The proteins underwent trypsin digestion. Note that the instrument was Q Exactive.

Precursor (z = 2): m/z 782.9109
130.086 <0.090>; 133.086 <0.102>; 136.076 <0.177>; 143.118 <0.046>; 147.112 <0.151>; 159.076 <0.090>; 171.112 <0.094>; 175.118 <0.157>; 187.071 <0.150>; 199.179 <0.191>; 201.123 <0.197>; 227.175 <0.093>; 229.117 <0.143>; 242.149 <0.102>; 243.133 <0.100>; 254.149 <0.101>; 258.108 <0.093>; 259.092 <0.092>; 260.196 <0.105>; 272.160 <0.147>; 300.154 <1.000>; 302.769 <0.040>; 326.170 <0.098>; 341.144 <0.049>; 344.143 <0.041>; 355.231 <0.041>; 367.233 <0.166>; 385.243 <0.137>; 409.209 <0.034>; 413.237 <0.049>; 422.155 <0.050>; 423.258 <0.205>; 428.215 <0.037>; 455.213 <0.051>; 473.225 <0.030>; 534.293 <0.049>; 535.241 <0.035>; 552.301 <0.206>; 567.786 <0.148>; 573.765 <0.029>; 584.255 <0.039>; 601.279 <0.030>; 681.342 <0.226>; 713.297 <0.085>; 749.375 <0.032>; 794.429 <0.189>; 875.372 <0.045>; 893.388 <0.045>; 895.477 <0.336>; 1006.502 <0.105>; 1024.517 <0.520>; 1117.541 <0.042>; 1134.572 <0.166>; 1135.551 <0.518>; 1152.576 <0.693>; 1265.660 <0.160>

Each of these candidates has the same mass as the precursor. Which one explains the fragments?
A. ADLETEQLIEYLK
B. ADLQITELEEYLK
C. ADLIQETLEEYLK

C

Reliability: 99%
Fragment matches: b3 = 300.15, y9 = 1152.58, y8 = 1024.52, y9-17 = 1135.55, y7 = 895.48, y5 = 681.34, y4 = 552.30, y3 = 423.26, int DL-28 = 201.12, int LI-28 = 199.18, y6 = 794.43, Imm-Y = 136.08, y9-18 = 1134.57, y10 = 1265.66, y1 = 147.11, b2 = 187.07, y9-18^2 = 567.79, a3 = 272.16, int DL = 229.12, a4 = 385.24, y8-18 = 1006.50, y2 = 260.20, int IQ = 242.15, int LE = 243.13, int QE = 258.11, int LI = 227.18, int EE = 259.09, a2 = 159.08, y1-17 = 130.09, int EEY = 422.16, y4-18 = 534.29, b4 = 413.24, int LIQ = 355.23, int LEEY = 535.24, int ETLE = 473.23